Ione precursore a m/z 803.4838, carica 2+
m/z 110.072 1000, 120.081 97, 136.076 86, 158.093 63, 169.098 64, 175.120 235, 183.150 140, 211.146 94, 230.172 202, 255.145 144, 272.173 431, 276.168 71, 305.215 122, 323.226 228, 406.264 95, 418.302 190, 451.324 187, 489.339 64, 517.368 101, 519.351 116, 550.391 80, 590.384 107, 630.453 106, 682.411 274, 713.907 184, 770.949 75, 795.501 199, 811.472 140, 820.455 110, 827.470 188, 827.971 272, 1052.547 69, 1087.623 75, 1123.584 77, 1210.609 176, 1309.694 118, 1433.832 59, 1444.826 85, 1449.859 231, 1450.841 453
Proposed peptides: {"[+304.2071]-TLYIPILSEPR": "very high, 99%"}
Molecular formula: C69[13C]7H125N15[15N]2O20 | Calculated monoisotopic mass: 1604.9462 Da | Precursor mass error: +4.2 ppm | Share of listed intensity explained: 29% | Bond coverage: 6 of 10 | Species: Mus musculus | Measured neutral mass: 1604.953 Da | Residues the ladder does not order: P5-E9
What each peak is:
ion	m/z
immonium Y	136.08
y1-NH3	158.09
y1	175.12
y2-NH3	255.15
y2	272.17
cleaved tag	305.22
b1	406.26
b2	519.35
b3	682.41
b4	795.50
y7	811.47
y9	1087.62

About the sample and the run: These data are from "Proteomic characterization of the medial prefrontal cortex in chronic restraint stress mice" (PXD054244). Sampled organism(s): Mus musculus. Experimental condition: material: medial prefrontal cortex. Protease: trypsin. Acquisition instrument: Orbitrap Fusion Lumos.